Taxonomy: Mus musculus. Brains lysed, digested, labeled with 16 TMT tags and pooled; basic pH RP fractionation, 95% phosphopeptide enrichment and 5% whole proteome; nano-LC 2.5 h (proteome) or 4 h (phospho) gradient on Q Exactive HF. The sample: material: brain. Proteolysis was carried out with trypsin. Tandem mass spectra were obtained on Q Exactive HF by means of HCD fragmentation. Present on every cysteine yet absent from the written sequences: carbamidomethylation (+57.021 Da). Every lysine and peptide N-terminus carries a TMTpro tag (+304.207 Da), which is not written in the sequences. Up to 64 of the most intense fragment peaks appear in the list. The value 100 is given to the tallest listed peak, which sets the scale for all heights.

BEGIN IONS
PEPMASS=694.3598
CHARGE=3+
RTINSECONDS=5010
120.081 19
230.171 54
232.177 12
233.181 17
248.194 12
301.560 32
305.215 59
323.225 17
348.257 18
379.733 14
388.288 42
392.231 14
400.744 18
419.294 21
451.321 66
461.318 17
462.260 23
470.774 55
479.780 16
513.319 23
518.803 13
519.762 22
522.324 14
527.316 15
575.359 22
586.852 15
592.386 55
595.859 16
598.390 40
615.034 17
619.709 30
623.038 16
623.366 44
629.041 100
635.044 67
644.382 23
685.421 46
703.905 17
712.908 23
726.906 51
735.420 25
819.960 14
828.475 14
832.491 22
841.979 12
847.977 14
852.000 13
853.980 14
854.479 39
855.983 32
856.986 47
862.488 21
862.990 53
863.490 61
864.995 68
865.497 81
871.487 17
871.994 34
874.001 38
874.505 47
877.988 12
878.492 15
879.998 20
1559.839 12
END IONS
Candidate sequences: {"RNS[Phospho]RAS[Phospho]LFSFK": 0.99}
Elemental formula: C74[13C]14H145N21[15N]4O28P2; Calculated monoisotopic mass: 2080.0517 Da; Precursor error: +2.8 ppm; Matched intensity: 18%; Measured neutral mass: 2080.058 Da
Fragment matches:
120.081 → immonium F
305.215 → whole tag
400.744 → b4-H3PO4++
451.321 → y1+
461.318 → b1+
519.762 → b6-H3PO4++
575.359 → b2+
598.390 → y2+
644.382 → b3-H3PO4+
685.421 → y3+
832.491 → y4+